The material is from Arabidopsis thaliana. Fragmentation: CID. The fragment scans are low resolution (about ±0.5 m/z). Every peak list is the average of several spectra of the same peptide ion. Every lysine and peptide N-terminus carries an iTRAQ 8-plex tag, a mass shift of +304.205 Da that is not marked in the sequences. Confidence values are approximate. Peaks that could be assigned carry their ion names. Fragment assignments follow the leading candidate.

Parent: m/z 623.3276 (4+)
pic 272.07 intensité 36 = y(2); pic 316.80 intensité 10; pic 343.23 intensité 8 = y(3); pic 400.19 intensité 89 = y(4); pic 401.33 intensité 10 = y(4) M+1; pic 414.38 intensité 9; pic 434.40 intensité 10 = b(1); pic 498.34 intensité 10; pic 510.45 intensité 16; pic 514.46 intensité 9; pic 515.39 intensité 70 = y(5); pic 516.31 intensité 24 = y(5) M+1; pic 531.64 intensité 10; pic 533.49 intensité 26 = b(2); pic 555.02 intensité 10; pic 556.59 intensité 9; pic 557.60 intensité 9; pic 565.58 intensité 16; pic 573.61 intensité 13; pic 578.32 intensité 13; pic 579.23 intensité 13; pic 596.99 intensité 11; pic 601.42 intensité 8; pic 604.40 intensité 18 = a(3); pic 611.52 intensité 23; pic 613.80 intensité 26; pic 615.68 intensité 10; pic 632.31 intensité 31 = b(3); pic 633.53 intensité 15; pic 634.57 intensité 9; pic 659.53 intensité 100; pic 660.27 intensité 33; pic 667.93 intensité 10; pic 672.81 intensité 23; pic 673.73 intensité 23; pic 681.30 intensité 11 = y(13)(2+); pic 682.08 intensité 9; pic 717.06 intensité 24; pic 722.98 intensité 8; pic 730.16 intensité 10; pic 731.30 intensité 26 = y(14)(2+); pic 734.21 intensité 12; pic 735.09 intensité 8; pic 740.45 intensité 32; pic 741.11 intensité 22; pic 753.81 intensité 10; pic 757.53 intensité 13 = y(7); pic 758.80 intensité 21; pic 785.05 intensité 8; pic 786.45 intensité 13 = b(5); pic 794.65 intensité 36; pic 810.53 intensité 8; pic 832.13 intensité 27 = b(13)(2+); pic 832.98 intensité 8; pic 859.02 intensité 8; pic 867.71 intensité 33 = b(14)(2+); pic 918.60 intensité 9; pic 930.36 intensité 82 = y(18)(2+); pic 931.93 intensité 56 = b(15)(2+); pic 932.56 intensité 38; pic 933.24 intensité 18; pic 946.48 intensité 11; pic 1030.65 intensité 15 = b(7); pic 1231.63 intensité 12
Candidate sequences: {"EVVPGMIVTGM(ox)EVAEIDGAPR": "90%", "EVVPGM(ox)IVTGMEVAEIDGAPR": "10%"}
Calculated monoisotopic mass: 2489.2813 Da
Matched intensity: 44%
Backbone bonds with an ion: 13 of 20
Organism: Arabidopsis thaliana